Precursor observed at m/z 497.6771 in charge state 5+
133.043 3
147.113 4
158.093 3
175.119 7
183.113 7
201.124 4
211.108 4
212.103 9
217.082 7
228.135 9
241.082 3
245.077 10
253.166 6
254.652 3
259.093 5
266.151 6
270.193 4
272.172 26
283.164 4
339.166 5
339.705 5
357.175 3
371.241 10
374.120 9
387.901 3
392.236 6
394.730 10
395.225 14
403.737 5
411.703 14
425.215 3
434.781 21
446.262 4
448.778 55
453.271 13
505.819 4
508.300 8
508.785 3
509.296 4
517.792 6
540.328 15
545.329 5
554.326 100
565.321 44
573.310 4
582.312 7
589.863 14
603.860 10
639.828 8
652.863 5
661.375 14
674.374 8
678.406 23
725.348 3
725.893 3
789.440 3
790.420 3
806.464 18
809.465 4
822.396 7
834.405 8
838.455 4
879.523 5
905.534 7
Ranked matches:
1. LRPRPYLPNVDEEVQIGHVPR, 99%
Elemental formula: C111H178N34O31
Calculated monoisotopic mass: 2483.3397 Da
Precursor neutral mass: 2483.349 Da
Peak annotations:
- b9²⁺, 554.326
- b7²⁺, 448.778
- y5, 565.321
- y2, 272.172
- y6, 678.406
- y7, 806.464
- y7-NH3²⁺, 395.225
- b11²⁺, 661.375
- y8²⁺, 453.271
- int. DE, 245.077
- b10²⁺, 603.860
- y3, 371.241
- int. DEE, 374.120
- int. VQ, 228.135
- int. PN, 212.103
- y4, 508.300
- y11²⁺, 639.828
- y1, 175.119
- y8, 905.534
- y10²⁺, 582.312
- int. DE-CO, 217.082
- b2-NH3, 253.166
- y9²⁺, 517.792
- b6²⁺, 392.236
- b11-NH3²⁺, 652.863
- y6²⁺, 339.705
- b7-NH3, 879.523
- y7²⁺, 403.737
- int. EVQ-H2O, 339.166
- int. EE, 259.093
- y10-H2O²⁺, 573.310
- b2, 270.193
- y5²⁺, 283.164
- y1-NH3, 158.093
- y9-H2O²⁺, 508.785
- b12²⁺, 725.893
- int. EVQ, 357.175
- y7-NH3, 789.440
- int. EE-H2O, 241.082
- b13²⁺, 790.420
- y4²⁺, 254.652

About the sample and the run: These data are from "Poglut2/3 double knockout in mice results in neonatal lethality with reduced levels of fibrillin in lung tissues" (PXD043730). Sample organism: Mus musculus. Digestion of the proteins employed trypsin. Peptides were fragmented with HCD and the spectra were recorded on Q Exactive.